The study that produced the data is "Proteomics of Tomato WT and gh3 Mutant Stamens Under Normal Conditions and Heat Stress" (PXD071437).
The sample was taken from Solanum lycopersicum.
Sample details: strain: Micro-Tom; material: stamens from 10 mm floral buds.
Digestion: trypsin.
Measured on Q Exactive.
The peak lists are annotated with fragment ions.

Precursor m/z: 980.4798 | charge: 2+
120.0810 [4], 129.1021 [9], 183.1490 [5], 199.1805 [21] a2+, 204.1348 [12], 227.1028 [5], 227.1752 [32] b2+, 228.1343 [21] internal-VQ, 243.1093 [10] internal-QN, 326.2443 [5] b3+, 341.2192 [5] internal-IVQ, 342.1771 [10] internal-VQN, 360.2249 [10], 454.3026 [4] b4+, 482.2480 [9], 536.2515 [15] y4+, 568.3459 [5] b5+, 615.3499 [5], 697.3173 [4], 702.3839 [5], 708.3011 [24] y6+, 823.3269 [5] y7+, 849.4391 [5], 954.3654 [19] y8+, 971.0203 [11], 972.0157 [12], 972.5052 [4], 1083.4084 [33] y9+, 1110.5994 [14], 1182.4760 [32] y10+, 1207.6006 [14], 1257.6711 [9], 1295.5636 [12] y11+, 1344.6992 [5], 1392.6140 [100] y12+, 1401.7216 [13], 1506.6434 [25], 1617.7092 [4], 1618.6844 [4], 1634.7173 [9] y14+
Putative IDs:
#1 IIVQNPIVEMDGDEMTR 0.65
#2 ILVQNPIVEMDGDEMTR 0.35
Mass alone cannot separate the I and L versions.